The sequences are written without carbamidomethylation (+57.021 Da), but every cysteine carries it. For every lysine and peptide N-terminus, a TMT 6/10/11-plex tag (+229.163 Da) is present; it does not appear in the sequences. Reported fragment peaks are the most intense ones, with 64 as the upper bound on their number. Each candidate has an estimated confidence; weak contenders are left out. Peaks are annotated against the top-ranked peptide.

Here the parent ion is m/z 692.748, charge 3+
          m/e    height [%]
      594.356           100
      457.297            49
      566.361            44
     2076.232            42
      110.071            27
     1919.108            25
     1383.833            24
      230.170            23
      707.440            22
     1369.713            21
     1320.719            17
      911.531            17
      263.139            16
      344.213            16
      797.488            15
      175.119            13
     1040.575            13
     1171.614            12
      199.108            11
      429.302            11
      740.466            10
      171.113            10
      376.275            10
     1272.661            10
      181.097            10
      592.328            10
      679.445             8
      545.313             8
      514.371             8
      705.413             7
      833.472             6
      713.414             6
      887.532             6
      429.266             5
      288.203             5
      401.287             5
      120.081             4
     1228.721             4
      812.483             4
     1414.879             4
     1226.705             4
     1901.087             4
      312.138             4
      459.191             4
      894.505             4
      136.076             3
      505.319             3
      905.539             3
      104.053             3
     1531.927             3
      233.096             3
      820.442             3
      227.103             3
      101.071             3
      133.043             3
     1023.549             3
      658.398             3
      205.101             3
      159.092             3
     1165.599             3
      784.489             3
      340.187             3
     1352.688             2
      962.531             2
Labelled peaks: imm. Q at 101.071; imm. W at 159.092; intact tag at 230.170; y1 at 376.275; y2 at 505.319; b3 at 545.313; b4 at 658.398; y4 at 820.442; y8 at 1531.927; precursor at 2076.232
Potential peptides: {"SIDLIQKWEEK": 0.90}
Modified residues: only the fixed ones
Bonds covered: 5 of 10
Protein match: Choline-phosphate cytidylyltransferase A (PCYT1A, P49585)
Organism: Homo sapiens
Precursor neutral mass: 2075.222 Da
Order not shown by the fragments: S1-D3, I5-K7, W8-E9

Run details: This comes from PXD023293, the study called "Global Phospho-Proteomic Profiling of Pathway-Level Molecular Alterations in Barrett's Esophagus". Organism: Homo sapiens. Experimental condition: material: esophageal biopsy; multiplexed: Barrett's esophagus, paired adjacent normal and non-Barrett's control biopsies. Protease used: trypsin. Recorded on Q Exactive HF-X. Peaks come from MaxQuant's processed lists, in which most multiply charged fragments are given as 1+.